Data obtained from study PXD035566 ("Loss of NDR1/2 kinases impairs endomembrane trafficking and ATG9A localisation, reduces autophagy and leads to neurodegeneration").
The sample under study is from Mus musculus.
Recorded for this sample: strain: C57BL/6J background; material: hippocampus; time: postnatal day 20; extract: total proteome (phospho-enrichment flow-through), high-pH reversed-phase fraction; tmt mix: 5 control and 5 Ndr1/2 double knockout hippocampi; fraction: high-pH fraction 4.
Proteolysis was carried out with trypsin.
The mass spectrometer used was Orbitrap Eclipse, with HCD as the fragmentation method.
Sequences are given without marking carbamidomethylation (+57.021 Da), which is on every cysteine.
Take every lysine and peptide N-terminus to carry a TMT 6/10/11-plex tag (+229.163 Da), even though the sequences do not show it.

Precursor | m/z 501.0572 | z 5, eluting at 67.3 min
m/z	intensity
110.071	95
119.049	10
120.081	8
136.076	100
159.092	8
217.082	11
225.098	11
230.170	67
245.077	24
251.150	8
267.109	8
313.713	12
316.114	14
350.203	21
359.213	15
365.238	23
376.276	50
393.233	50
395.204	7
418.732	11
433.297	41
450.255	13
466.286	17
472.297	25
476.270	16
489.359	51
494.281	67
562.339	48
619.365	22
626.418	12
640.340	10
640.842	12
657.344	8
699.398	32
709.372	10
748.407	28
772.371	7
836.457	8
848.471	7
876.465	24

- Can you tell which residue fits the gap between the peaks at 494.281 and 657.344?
  The gap equals 163.063 and corresponds to tyrosine (Y), which has a residue mass of 163.063.

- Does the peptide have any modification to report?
  No, nothing to report.

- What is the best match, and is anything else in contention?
  YTYDEAIHSVAWHHEGK
Chance of being right: 99%

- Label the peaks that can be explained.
  110.071 [immonium H]; 136.076 [immonium Y]; 159.092 [immonium W]; 217.082 [internal DE-CO]; 225.098 [internal HS]; 230.170 [whole tag]; 245.077 [internal DE]; 251.150 [internal IH]; 267.109 [internal HE]; 316.114 [internal DEA]; 350.203 [y4++]; 365.238 [a1]; 376.276 [y1]; 393.233 [b1]; 395.204 [internal HSVA]; 418.732 [y5++]; 433.297 [y2]; 466.286 [a2]; 476.270 [b2-H2O]; 494.281 [b2]; 562.339 [y3]; 640.340 [y9++]; 640.842 [y9++ isotope]; 657.344 [b3]; 699.398 [y4]; 772.371 [b4]; 836.457 [y5]

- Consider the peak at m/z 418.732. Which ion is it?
  At m/z 418.732: y5++, corresponding to the last 5 residues (HHEGK), charge 2+.

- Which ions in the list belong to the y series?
  y1, y2, y3, y4, y5 and y9.